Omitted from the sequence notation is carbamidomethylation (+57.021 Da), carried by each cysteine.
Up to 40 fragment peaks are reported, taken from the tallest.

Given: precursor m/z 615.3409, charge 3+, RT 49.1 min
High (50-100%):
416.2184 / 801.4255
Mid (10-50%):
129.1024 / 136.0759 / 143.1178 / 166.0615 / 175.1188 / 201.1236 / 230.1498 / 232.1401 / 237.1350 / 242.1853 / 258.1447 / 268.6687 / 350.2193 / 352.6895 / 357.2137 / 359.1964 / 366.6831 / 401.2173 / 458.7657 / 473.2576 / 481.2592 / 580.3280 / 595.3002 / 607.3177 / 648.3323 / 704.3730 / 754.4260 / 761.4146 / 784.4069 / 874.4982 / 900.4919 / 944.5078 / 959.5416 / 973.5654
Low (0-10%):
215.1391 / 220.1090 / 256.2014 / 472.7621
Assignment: VHLMVHNLVPPFLDGR
Conf.: 0.99
Close rivals: none close
Modified residues: none
Chemical formula: C85H134N24O20S
Theoretical neutral mass: 1842.9927 Da
Precursor mass error: +4.4 ppm
Share of listed intensity explained: 56%
Cleavages seen: 12 of 15
Protein match: Pre-mRNA-splicing factor ATP-dependent RNA helicase PRP16 (DHX38, Q92620)
Residues whose order the peaks leave open: V1-H2, F12-D14
Peak labels: 175.1188 (y1); 232.1401 (y2); 237.1350 (b2); 350.2193 (b3); 352.6895 (y6(2+)); 359.1964 (b6(2+)); 401.2173 (y7(2+)); 416.2184 (b7(2+)); 472.7621 (b8(2+)); 481.2592 (b4); 580.3280 (b5); 607.3177 (y5); 704.3730 (y6); 801.4255 (y7); 900.4919 (y8); 944.5078 (b8)

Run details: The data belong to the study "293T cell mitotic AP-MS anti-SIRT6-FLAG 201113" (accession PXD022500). Biological source: Homo sapiens. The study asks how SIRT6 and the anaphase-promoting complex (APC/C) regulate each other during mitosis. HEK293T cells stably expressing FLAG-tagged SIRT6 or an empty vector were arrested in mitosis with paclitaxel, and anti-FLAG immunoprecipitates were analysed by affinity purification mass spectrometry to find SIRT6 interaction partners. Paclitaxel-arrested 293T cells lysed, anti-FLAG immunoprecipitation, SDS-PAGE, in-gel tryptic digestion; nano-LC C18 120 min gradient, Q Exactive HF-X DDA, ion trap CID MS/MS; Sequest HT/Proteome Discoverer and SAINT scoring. Protein digestion was performed with trypsin. These are HCD spectra.